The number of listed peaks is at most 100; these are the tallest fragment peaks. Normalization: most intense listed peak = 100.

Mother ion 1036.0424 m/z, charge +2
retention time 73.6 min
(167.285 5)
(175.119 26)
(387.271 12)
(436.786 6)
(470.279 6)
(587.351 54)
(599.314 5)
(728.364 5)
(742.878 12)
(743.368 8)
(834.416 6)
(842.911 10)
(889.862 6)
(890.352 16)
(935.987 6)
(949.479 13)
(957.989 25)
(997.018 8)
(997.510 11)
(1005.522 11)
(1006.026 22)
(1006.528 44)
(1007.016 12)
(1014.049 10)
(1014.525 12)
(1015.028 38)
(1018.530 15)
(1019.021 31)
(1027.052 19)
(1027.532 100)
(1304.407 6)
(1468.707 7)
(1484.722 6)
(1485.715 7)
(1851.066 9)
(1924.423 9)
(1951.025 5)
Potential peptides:
1. RELAEEVGVRETDAELVR [0.90]
Chemical formula: C86H147N27O32
Residues whose order the peaks leave open: E2-A4, V7-D13, A14-E15, L16-V17
Labelled peaks:
175.12 y1
387.27 y3
470.28 b4
587.35 y5
599.31 b5
728.36 b6
742.88 b13++
842.91 b15++
949.48 y17-NH3++
957.99 y17++
1027.05 p-H2O++
1027.53 p-NH3++
1484.72 b13
1485.72 b13 isotope

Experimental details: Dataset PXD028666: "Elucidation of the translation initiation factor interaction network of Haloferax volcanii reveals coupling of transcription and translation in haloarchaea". This sample is of Haloferax volcanii origin. Recorded for this sample: material: cytoplasmic extract, nickel affinity eluate; extract: His6-tag co-affinity isolation, tryptic digest. enzyme=trypsin. The measurements used LTQ Orbitrap Velos as the mass spectrometer and HCD for fragmentation.